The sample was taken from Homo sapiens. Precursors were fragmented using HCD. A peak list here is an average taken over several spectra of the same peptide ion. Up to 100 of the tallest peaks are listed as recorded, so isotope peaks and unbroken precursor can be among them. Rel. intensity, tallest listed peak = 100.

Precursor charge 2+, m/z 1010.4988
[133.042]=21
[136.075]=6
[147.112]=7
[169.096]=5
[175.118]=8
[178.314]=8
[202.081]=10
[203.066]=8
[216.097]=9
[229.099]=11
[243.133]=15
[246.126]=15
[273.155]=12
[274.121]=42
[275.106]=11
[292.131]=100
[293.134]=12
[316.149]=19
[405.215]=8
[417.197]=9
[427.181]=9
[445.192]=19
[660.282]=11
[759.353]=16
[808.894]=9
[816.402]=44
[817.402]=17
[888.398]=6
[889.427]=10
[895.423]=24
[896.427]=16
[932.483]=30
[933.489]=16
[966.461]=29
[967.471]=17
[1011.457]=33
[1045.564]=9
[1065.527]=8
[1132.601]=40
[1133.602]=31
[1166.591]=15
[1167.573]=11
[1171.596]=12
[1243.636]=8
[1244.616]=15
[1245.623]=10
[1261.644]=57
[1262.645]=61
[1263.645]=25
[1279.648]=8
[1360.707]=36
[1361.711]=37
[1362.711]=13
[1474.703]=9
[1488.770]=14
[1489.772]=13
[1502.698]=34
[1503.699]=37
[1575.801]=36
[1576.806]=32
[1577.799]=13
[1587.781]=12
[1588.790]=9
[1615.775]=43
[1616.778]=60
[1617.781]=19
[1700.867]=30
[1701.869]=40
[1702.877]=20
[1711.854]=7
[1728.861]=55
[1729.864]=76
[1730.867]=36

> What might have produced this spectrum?
SDLESQVESLREELIC(+57.02)L
P(correct): 99%

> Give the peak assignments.
133.042 = imm(C(cam)), 203.066 = b2, 216.097 = int(SQ), 243.133 = int(LE), 274.121 = y2-18, 292.131 = y2, 293.134 = y2 isotope, 316.149 = b3, 405.215 = y3, 417.197 = a4, 427.181 = b4-18, 445.192 = b4, 660.282 = b6, 759.353 = b7, 888.398 = b8, 932.483 = y7, 933.489 = y7 isotope, 1045.564 = y8, 1132.601 = y9, 1133.602 = y9 isotope, 1243.636 = y10-18, 1244.616 = b11, 1245.623 = b11 isotope, 1261.644 = y10, 1262.645 = y10 isotope, 1263.645 = y10 2nd isotope, 1360.707 = y11, 1361.711 = y11 isotope, 1362.711 = y11 2nd isotope, 1474.703 = a13, 1488.770 = y12, 1489.772 = y12 isotope, 1502.698 = b13, 1503.699 = b13 isotope, 1575.801 = y13, 1576.806 = y13 isotope, 1577.799 = y13 2nd isotope, 1587.781 = a14, 1588.790 = a14 isotope, 1615.775 = b14, 1616.778 = b14 isotope, 1617.781 = b14 2nd isotope, 1700.867 = a15, 1701.869 = a15 isotope, 1702.877 = a15 2nd isotope, 1728.861 = b15, 1729.864 = b15 isotope, 1730.867 = b15 2nd isotope